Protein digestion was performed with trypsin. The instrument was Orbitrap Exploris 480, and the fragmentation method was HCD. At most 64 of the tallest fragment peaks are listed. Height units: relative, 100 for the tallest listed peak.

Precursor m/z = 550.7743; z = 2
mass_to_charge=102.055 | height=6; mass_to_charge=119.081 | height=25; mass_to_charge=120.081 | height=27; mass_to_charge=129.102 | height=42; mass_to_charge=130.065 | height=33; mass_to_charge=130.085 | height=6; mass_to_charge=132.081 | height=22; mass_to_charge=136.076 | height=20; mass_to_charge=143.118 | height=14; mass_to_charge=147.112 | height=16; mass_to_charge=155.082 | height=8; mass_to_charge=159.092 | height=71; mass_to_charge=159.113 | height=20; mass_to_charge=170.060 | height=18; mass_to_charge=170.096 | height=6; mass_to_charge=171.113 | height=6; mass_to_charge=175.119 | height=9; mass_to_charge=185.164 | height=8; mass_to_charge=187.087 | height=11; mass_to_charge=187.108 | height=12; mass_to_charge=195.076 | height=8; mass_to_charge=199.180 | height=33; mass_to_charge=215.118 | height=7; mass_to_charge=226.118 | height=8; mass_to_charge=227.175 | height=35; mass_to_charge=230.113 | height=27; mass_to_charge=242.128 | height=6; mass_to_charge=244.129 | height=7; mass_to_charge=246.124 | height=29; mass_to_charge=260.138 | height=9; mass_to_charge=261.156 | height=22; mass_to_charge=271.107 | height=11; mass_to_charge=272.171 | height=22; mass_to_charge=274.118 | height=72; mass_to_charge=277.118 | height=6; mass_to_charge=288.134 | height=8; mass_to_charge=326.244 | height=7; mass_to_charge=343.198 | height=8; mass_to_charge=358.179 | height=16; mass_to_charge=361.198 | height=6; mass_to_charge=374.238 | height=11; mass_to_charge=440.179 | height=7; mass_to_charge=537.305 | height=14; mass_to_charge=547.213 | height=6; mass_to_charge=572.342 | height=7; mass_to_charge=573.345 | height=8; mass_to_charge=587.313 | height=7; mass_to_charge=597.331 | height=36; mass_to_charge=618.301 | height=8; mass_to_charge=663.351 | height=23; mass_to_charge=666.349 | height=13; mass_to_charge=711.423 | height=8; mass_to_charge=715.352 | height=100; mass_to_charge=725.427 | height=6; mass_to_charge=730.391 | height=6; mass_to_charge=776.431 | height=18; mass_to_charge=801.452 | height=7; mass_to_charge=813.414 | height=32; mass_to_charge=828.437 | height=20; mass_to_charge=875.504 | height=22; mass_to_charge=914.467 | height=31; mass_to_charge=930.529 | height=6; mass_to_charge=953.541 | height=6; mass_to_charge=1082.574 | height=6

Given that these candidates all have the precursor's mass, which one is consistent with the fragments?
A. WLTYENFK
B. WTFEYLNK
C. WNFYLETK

Option B, WTFEYLNK. The b and y ion matches total 2 for A, 8 for B and 2 for C.

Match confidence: 99%
Peak identities:
- 147.11: y1 +K
- 261.16: y2 +N
- 374.24: y3 +L
- 537.31: y4 +Y
- 666.35: y5 +E
- 813.41: y6 +F
- 914.47: y7 +T
- 288.13: b2 +WT
- 129.10: y1-H2O
- 130.09: y1-NH3
- 244.13: y2-NH3
- 260.14: a2
- 440.18: int(FEY)
- 102.06: immonium E
- 120.08: immonium F
- 136.08: immonium Y
- 159.09: immonium W
Probable second peptide in the scan: TQLILEDLKPVEPR, 3+, precursor 550.98. Ions: y1 175.12, b2 230.11, y2 272.17, b3 343.20, y5 597.33, y6 725.43, y8 953.54